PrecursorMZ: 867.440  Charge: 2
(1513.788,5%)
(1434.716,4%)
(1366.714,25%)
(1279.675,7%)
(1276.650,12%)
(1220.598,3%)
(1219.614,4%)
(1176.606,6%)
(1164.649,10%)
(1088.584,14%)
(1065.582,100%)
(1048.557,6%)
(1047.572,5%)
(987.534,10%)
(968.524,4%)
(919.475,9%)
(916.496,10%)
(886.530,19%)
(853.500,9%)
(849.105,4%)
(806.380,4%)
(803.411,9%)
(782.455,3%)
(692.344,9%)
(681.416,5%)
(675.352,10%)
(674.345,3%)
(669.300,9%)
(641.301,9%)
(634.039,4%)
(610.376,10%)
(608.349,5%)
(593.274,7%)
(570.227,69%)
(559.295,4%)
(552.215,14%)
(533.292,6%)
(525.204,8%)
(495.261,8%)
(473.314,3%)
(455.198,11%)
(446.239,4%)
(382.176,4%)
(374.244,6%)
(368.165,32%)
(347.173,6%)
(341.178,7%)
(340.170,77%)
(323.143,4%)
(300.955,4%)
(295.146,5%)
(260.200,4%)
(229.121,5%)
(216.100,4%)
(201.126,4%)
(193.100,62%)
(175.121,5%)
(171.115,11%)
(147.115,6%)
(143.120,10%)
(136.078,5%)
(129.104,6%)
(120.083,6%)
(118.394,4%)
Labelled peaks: 175.121: y1 +R; 347.173: y3 +GD; 446.239: y4 +V; 675.352: y6 +TQ; 803.411: y7 +Q; 916.496: y8 +L; 987.534: y9 +A; 1088.584: y10 +T; 1219.614: y11 +M; 1276.650: y12 +G; 674.345: y13^2 +A; 1434.716: y14 +S; 171.115: b2 +AV; 143.120: a2
Candidate: AVESAGMTALQTQVGDR
Assignment confidence: fairly high, 90%
PTMs: none | Molecular formula: C70H120N22O27S | Theoretical neutral mass: 1732.8414 Da | Intensity explained: 15% | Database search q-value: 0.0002 | Species: Carnobacterium maltaromaticum | Observed mass: 1732.865 Da

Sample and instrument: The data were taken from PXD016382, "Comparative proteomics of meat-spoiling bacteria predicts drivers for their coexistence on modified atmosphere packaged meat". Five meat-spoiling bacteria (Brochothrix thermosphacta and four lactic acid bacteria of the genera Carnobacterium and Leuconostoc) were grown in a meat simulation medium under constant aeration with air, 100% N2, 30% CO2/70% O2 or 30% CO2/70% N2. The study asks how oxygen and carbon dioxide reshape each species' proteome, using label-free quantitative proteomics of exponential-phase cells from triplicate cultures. Sample conditions: material: bacterial cells; medium: meat simulation medium; time: exponential growth phase. Digestion was done with trypsin. Instrument: Q Exactive HF-X; fragmentation: HCD.